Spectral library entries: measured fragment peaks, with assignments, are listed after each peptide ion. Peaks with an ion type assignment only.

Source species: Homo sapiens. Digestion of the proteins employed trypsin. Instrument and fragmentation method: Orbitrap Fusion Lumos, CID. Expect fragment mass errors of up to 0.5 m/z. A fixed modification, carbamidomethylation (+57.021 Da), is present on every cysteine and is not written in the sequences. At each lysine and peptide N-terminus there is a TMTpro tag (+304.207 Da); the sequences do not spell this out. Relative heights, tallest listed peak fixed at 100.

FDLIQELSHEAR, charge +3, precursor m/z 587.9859
mass_to_charge=246.1, abundance=25, ann=y2
mass_to_charge=375.2, abundance=12, ann=y3
mass_to_charge=421.2, abundance=11, ann=y7^2
mass_to_charge=485.4, abundance=26, ann=y8^2
mass_to_charge=512.2, abundance=34, ann=y4
mass_to_charge=513.2, abundance=11, ann=y4 isotope
mass_to_charge=525.8, abundance=38, ann=b6^2
mass_to_charge=542.2, abundance=19, ann=y9^2
mass_to_charge=567.2, abundance=30, ann=b2
mass_to_charge=599.2, abundance=61, ann=y5
mass_to_charge=600.4, abundance=22, ann=y5 isotope
mass_to_charge=680.2, abundance=100, ann=b3
mass_to_charge=681.3, abundance=26, ann=b3 isotope
mass_to_charge=685.4, abundance=20, ann=b9-H2O^2
mass_to_charge=712.3, abundance=42, ann=y6
mass_to_charge=713.3, abundance=13, ann=y6 isotope
mass_to_charge=759.1, abundance=79, ann=b10^2
mass_to_charge=793.3, abundance=57, ann=b4
mass_to_charge=794.4, abundance=59, ann=b11^2
mass_to_charge=841.3, abundance=32, ann=y7
mass_to_charge=969.4, abundance=30, ann=y8
mass_to_charge=970.5, abundance=10, ann=y8 isotope
Confidence: 99%

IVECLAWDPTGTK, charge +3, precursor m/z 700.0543
mass_to_charge=404.3, abundance=82, ann=y5^2
mass_to_charge=451.3, abundance=53, ann=y1
mass_to_charge=452.9, abundance=19, ann=y6-H2O^2
mass_to_charge=460.4, abundance=27, ann=b5^2
mass_to_charge=461.8, abundance=37, ann=y6^2
mass_to_charge=495.9, abundance=100, ann=b6^2
mass_to_charge=545.8, abundance=14, ann=y7-H2O^2
mass_to_charge=552.3, abundance=26, ann=y2
mass_to_charge=554.9, abundance=20, ann=y7^2
mass_to_charge=589.0, abundance=81, ann=b7^2
mass_to_charge=609.3, abundance=24, ann=y3
mass_to_charge=646.4, abundance=37, ann=b3 or b8^2
mass_to_charge=710.4, abundance=16, ann=y4
mass_to_charge=789.3, abundance=30, ann=y5-H2O or b4-NH3
mass_to_charge=807.3, abundance=64, ann=y5
mass_to_charge=808.5, abundance=25, ann=y5 isotope
mass_to_charge=904.4, abundance=16, ann=y6-H2O
mass_to_charge=919.4, abundance=16, ann=b5
mass_to_charge=922.4, abundance=25, ann=y6
mass_to_charge=990.5, abundance=53, ann=b6
mass_to_charge=991.6, abundance=18, ann=b6 isotope
mass_to_charge=1176.4, abundance=22, ann=b7
mass_to_charge=1177.5, abundance=18, ann=b7 isotope
mass_to_charge=1291.5, abundance=54, ann=b8
mass_to_charge=1292.5, abundance=54, ann=y9
Confidence: 99%

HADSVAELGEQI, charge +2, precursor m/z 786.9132
mass_to_charge=428.2, abundance=9, ann=y4-H2O
mass_to_charge=507.7, abundance=28, ann=b7^2
mass_to_charge=559.3, abundance=11, ann=y5
mass_to_charge=592.7, abundance=18, ann=b9^2
mass_to_charge=628.2, abundance=6, ann=b3
mass_to_charge=657.2, abundance=41, ann=b10^2
mass_to_charge=721.3, abundance=100, ann=b11^2
mass_to_charge=759.3, abundance=6, ann=y7
mass_to_charge=777.8, abundance=41, ann=precursor-H2O^2
mass_to_charge=814.4, abundance=14, ann=b5
mass_to_charge=885.4, abundance=17, ann=b6
mass_to_charge=1014.4, abundance=30, ann=b7
mass_to_charge=1127.5, abundance=38, ann=b8
mass_to_charge=1184.6, abundance=9, ann=b9
mass_to_charge=1313.6, abundance=26, ann=b10
Confidence: 99%